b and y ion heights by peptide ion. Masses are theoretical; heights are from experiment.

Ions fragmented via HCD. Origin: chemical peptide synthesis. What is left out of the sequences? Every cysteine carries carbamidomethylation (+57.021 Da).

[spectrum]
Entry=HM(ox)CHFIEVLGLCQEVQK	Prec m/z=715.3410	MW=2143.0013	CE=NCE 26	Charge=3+
(147.113, 90) [y1]
(275.171, 60) [y2]
(291.599, 20) [b4^2]
(365.133, 210) [b5^2]
(374.240, 50) [y3]
(396.189, 60) [y6^2]
(421.675, 170) [b6^2]
(452.731, 30) [y7^2]
(481.242, 10) [y8^2]
(486.197, 999) [b7^2]
(503.282, 50) [y4]
(535.731, 919) [b8^2]
(537.784, 80) [y9^2]
(582.191, 80) [b4]
(587.318, 10) [y10^2]
(592.273, 240) [b9^2]
(620.784, 320) [b10^2]
(631.341, 80) [y5]
(677.326, 70) [b11^2]
(729.260, 70) [b5]
(757.341, 30) [b12^2]
(791.372, 270) [y6]
(821.370, 30) [b13^2]
(842.344, 50) [b6]
(885.892, 60) [b14^2]
(904.456, 130) [y7]
(935.426, 40) [b15^2]
(961.477, 719) [y8]
(999.455, 50) [b16^2]
(1074.561, 220) [y9]
(1173.630, 90) [y10]
(1183.539, 50) [b9]
(1240.560, 20) [b10]
(1302.672, 80) [y11]
(1415.756, 10) [y12]

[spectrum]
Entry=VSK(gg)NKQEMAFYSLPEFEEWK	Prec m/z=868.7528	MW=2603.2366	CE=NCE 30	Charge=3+
(147.113, 30) [y1]
(187.108, 50) [b2]
(333.192, 80) [y2]
(429.246, 20) [b3]
(462.235, 50) [y3]
(464.746, 30) [b7^2]
(482.724, 130) [y7^2]
(530.266, 50) [b8^2]
(543.289, 20) [b4]
(565.785, 140) [b9^2]
(591.277, 60) [y4]
(639.319, 120) [b10^2]
(720.851, 40) [b11^2]
(738.346, 120) [y5]
(764.367, 50) [b12^2]
(799.442, 20) [b6]
(867.388, 50) [y6]
(869.435, 50) [b14^2]
(928.485, 40) [b7]
(964.441, 999) [y7]
(1031.485, 50) [y16^2]
(1059.525, 60) [b8]
(1077.525, 120) [y8]
(1130.562, 100) [b9]
(1164.557, 230) [y9]
(1277.631, 60) [b10]
(1327.620, 120) [y10]
(1474.689, 50) [y11]
(1545.726, 20) [y12]

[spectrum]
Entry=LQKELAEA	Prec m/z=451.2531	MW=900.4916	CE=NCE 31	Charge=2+
(219.098, 204) [y2]
(242.150, 449) [b2]
(499.287, 408) [b4]
(612.372, 184) [b5]
(660.356, 999) [y6]
(683.409, 326) [b6]
(788.415, 408) [y7]
(812.451, 122) [b7]

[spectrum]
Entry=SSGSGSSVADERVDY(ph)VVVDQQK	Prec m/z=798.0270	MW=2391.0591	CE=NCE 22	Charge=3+
(147.113, 30) [y1]
(175.071, 250) [b2]
(232.093, 60) [b3]
(319.125, 210) [b4]
(376.146, 90) [b5]
(403.230, 70) [y3]
(463.178, 80) [b6]
(518.257, 120) [y4]
(550.210, 50) [b7]
(560.747, 20) [b12^2]
(587.263, 40) [y9^2]
(610.281, 30) [b13^2]
(617.325, 210) [y5]
(636.797, 20) [y10^2]
(649.279, 140) [b8]
(667.795, 50) [b14^2]
(714.848, 50) [y11^2]
(716.394, 220) [y6]
(720.316, 50) [b9]
(779.369, 300) [y12^2]
(789.309, 200) [b15^2]
(815.462, 70) [y7]
(835.343, 80) [b10]
(836.883, 330) [y13^2]
(838.844, 250) [b16^2]
(872.401, 999) [y14^2]
(888.378, 150) [b17^2]
(921.935, 440) [y15^2]
(937.912, 60) [b18^2]
(964.385, 20) [b11]
(965.451, 669) [y16^2]
(995.425, 40) [b19^2]
(1008.967, 480) [y17^2]
(1037.478, 819) [y18^2]
(1058.492, 50) [y8]
(1080.994, 330) [y19^2]
(1109.505, 689) [y20^2]
(1123.484, 40) [b21^2]
(1173.519, 20) [y9]

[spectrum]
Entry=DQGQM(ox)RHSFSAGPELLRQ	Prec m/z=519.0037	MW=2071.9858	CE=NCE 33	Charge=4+
(147.076, 260) [y1]
(208.634, 20) [y3^2]
(244.093, 60) [b2]
(265.176, 60) [y4^2]
(303.178, 130) [y2]
(378.224, 140) [y6^2]
(406.735, 10) [y7^2]
(416.262, 609) [y3]
(421.184, 30) [b11^3]
(435.188, 40) [b7^2]
(440.191, 10) [b12^3]
(478.704, 90) [b8^2]
(529.346, 609) [y4]
(552.238, 70) [b9^2]
(595.754, 180) [b10^2]
(631.273, 130) [b11^2]
(658.388, 280) [y5]
(659.783, 999) [b12^2]
(755.441, 30) [y6]
(772.831, 160) [b14^2]
(869.368, 20) [b7]

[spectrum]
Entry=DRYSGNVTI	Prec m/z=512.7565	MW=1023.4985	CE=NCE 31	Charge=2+
(132.102, 370) [y1]
(233.150, 609) [y2]
(435.199, 30) [b3]
(447.209, 150) [b8^2]
(522.231, 60) [b4]
(579.252, 80) [b5]
(693.295, 999) [b6]
(792.363, 719) [b7]
(893.411, 210) [b8]